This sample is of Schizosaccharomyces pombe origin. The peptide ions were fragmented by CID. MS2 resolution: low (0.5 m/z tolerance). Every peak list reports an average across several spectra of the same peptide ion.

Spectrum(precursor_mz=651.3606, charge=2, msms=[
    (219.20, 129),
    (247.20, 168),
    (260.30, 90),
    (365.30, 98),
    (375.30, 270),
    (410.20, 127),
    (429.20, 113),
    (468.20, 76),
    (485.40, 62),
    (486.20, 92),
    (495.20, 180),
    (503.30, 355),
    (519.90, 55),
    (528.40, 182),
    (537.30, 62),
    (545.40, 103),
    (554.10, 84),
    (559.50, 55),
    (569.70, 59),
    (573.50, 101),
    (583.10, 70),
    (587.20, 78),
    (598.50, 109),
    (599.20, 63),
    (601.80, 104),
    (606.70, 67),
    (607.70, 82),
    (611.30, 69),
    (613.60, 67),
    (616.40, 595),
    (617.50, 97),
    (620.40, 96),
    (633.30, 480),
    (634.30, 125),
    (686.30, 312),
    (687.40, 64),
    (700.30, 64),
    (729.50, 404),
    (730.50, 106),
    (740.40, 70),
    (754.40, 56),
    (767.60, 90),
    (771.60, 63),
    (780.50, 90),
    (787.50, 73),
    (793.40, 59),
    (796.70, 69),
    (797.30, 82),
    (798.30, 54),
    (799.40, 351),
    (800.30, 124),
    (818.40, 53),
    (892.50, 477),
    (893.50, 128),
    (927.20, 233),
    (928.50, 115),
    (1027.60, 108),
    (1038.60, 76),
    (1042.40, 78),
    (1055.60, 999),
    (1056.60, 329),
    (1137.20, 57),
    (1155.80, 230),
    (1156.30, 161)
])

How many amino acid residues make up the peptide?
Its length is 10 residues.

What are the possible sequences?
VFYYLIQDLK
How sure: secure, 99%

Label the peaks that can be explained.
a2: 219.20
b2: 247.20
y2: 260.30
y6++: 365.30
y3: 375.30
b3: 410.20
y4-H2O: 485.40
y4-NH3: 486.20
y4: 503.30
y8++: 528.40
y9++: 601.80
y5: 616.40
y5 M+1: 617.50
b5: 686.30
b5 M+1: 687.40
y6: 729.50
y6 M+1: 730.50
b6: 799.40
b6 M+1: 800.30
y7: 892.50
y7 M+1: 893.50
y8-NH3: 1038.60
b8: 1042.40
y8: 1055.60
y8 M+1: 1056.60

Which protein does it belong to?
Protein mago nashi homolog (mnh1, O43037), residues 120 to 129.